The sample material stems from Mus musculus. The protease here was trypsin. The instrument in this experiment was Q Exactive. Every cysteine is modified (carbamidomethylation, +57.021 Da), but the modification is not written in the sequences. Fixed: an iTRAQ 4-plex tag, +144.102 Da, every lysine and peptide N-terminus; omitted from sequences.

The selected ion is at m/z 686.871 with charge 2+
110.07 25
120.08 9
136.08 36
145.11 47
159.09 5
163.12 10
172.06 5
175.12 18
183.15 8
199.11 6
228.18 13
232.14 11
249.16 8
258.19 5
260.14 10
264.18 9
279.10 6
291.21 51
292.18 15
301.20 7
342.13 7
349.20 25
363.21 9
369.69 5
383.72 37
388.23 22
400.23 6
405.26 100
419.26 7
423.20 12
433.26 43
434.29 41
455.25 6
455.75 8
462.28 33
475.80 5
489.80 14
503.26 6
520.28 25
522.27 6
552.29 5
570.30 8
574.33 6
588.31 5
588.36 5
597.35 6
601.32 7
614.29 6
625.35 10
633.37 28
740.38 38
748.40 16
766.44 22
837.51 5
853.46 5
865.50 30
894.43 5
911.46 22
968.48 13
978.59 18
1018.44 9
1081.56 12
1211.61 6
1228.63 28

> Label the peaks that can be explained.
405.26 is y2; 291.21 is y1; 145.11 is whole tag; 434.29 is a3; 740.38 is b5; 136.08 is imm(Y); 462.28 is b3; 633.37 is y4; 349.20 is b2; 520.28 is y3; 388.23 is y2-NH3; 911.46 is y6; 748.40 is y5; 292.18 is b1; 968.48 is b7; 1081.56 is y8; 625.35 is b4; 264.18 is a1; 120.08 is imm(F); 503.26 is y3-NH3; 597.35 is a4; 279.10 is int. YD; 894.43 is y6-NH3; 853.46 is b6

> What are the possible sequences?
FGIYDIDNK (prob. 99%)